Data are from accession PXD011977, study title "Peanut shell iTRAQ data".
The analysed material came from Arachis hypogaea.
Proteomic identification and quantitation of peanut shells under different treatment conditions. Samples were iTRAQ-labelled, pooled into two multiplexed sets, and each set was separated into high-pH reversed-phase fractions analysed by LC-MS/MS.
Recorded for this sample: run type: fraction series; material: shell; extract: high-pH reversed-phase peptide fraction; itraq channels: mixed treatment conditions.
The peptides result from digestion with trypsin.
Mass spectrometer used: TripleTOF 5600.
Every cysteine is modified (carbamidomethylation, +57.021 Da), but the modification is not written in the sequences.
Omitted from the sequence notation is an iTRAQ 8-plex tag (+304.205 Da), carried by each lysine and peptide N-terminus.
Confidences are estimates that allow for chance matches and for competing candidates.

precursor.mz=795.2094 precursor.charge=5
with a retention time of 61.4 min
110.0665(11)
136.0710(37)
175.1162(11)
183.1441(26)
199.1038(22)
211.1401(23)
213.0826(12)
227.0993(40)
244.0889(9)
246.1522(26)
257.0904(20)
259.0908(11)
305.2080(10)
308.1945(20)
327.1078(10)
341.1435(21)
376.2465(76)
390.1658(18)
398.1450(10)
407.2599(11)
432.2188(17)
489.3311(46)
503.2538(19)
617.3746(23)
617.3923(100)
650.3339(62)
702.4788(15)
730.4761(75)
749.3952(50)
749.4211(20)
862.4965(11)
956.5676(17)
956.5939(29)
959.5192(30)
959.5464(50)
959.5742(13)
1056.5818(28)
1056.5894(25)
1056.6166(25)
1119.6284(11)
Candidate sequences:
- ALQLPEYPDQSSVDQVLHTLETFPPIVFAGEAR, 0.90
Elemental formula: C174[13C]7H279N44[15N]O55 | Monoisotopic mass: 3971.0623 Da | Intensity explained: 64% | Bonds covered: 14 of 32 | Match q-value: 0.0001 | Precursor neutral mass: 3971.011 Da | Order taken from the database: P5-E6, P8-F23, P25-I26, G30-E31
What each peak is:
110.0665(11) "?"
136.0710(37) "?"
175.1162(11) "y1"
183.1441(26) "?"
199.1038(22) "?"
211.1401(23) "?"
213.0826(12) "?"
227.0993(40) "PE internal"
244.0889(9) "?"
246.1522(26) "y2"
257.0904(20) "?"
259.0908(11) "?"
305.2080(10) "?"
308.1945(20) "PPI internal"
327.1078(10) "?"
341.1435(21) "PDQ internal"
376.2465(76) "b1"
390.1658(18) "PEY internal"
398.1450(10) "?"
407.2599(11) "PPIV internal"
432.2188(17) "y4"
489.3311(46) "b2"
503.2538(19) "y5"
617.3746(23) "?"
617.3923(100) "b3"
650.3339(62) "y6"
702.4788(15) "a4"
730.4761(75) "b4"
749.3952(50) "y7"
749.4211(20) "?"
862.4965(11) "?"
956.5676(17) "b6"
956.5939(29) "?"
959.5192(30) "y9"
959.5464(50) "?"
959.5742(13) "?"
1056.5818(28) "y10"
1056.5894(25) "?"
1056.6166(25) "?"
1119.6284(11) "b7"